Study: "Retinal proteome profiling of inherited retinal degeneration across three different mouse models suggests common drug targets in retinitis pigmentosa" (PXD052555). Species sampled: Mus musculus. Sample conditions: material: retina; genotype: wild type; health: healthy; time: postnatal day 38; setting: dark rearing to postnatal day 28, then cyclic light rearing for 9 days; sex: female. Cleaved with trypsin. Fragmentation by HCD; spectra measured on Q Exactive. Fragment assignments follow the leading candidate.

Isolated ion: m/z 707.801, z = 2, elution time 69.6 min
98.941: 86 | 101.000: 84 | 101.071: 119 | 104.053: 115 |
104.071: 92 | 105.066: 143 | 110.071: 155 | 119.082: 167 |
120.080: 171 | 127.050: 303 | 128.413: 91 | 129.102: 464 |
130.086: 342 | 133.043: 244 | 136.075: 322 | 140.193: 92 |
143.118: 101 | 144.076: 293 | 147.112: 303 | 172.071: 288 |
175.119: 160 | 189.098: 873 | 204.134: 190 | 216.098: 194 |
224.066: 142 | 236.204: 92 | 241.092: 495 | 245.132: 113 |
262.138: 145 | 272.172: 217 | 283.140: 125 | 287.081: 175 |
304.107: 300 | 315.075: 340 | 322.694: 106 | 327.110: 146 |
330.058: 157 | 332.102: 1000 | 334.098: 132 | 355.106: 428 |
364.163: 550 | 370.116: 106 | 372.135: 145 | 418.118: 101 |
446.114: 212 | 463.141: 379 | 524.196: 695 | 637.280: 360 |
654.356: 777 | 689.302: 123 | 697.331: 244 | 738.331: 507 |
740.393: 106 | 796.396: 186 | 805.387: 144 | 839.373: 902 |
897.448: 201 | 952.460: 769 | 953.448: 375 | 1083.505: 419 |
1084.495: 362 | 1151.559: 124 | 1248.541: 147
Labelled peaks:
147.112 → y1
204.134 → y2
364.163 → y3
524.196 → y4
637.280 → y5
738.331 → y6
839.373 → y7
952.460 → y8
1083.505 → y9
172.071 → b1
332.102 → b2
463.141 → b3
129.102 → y1-H2O
130.086 → y1-NH3
315.075 → b2-NH3
446.114 → b3-NH3
144.076 → a1
304.107 → a2
245.132 → internal ML
104.053 → immonium M
133.043 → immonium C(cam)
Match: (cam)-NC(cam)MLTTLC(cam)C(cam)GK 85%
Modifications: carbamidomethylation on the N-terminus, carbamidomethylation on C2, carbamidomethylation on C8 and carbamidomethylation on C9
Intensity explained: 50%
Backbone bonds with an ion: 10 of 10
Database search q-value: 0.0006
Source protein: Rhodopsin (Rho, P15409)
Residues: 315-325
Residues the ladder does not order: none